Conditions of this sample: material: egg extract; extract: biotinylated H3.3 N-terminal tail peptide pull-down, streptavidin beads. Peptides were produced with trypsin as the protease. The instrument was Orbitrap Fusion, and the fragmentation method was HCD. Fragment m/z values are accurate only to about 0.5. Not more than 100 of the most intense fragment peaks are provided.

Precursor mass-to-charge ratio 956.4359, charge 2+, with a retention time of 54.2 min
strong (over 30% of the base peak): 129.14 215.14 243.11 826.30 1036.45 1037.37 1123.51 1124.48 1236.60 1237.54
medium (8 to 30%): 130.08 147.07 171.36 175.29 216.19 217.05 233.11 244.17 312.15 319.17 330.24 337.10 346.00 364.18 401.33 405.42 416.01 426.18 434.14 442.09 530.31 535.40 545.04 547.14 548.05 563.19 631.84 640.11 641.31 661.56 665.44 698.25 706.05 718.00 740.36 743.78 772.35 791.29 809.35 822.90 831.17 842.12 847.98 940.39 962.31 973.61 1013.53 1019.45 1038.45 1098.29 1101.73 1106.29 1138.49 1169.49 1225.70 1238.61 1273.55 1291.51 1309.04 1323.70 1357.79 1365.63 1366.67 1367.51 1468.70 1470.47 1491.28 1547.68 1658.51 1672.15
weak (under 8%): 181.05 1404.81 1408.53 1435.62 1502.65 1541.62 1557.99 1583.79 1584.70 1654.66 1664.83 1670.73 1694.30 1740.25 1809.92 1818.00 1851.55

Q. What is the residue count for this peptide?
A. Residues: 17.

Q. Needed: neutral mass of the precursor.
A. 1910.857 Da, where the mass equals 2 times (m/z − 1.00728).

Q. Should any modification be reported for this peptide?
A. No, nothing to report.

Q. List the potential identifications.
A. IESNCELSPIQYTDGDK
Posterior probability: 0.99
Also possible: none in contention

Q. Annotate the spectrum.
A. 129.14 y1-18, 147.07 y1, 215.14 a2, 243.11 b2, 312.15 b3-18, 319.17 y3, 330.24 b3, 426.18 b4-18, 434.14 y4, 530.31 b5-17, 547.14 b5, 698.25 y6, 772.35 b7-17, 809.35 y7-17, 826.30 y7, 1019.45 y9-17, 1036.45 y9, 1037.37 y9 isotope, 1123.51 y10, 1124.48 y10 isotope, 1236.60 y11, 1365.63 y12, 1366.67 y12 isotope, 1468.70 y13